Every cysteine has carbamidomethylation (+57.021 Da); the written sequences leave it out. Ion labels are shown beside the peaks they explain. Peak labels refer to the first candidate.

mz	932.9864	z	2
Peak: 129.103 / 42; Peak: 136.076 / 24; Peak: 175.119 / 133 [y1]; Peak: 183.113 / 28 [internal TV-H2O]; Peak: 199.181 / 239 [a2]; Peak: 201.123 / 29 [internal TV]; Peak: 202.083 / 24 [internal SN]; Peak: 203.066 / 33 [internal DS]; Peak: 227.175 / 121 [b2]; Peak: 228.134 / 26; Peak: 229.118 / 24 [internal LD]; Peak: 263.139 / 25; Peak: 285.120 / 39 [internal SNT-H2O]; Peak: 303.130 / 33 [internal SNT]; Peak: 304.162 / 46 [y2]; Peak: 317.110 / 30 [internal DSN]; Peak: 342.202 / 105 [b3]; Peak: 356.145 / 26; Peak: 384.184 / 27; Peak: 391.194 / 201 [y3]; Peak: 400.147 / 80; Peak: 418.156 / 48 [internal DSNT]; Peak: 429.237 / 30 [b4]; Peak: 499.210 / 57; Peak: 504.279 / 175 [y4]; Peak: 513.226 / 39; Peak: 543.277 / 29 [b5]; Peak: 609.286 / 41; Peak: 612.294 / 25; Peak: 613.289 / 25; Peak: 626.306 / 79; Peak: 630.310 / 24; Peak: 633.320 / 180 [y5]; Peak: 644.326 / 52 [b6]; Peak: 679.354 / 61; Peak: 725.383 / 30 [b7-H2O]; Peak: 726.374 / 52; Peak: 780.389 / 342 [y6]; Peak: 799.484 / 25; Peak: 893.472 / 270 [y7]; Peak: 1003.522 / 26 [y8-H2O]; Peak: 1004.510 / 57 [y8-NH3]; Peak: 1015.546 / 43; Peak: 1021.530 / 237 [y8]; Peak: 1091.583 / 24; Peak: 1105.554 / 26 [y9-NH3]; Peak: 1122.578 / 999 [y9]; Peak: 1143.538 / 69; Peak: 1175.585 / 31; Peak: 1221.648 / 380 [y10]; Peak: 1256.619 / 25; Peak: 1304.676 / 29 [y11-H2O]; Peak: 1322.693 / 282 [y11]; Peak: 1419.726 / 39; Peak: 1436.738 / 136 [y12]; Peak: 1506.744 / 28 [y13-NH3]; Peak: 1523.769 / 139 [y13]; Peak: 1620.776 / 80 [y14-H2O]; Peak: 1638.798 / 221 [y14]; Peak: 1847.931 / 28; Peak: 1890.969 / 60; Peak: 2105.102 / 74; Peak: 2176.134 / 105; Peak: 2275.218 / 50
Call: LLDSNTVTQLFELSER (0.99)
Elemental formula: C81H133N21O29
Mass error: +0.2 ppm
Backbone bonds with an ion: 14 of 15
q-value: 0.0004
From protein: Proteasome subunit alpha type (NEMVEDRAFT_v1g238636, A7RIX7)
Protein positions: 60-75
Precursor neutral mass: 1863.958 Da
Residues whose order the peaks leave open: none

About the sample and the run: The analysed material came from Nematostella vectensis. Proteolysis: trypsin. Measured on Q Exactive. Fragments with a clear isotope pattern were recalculated as singly charged ions.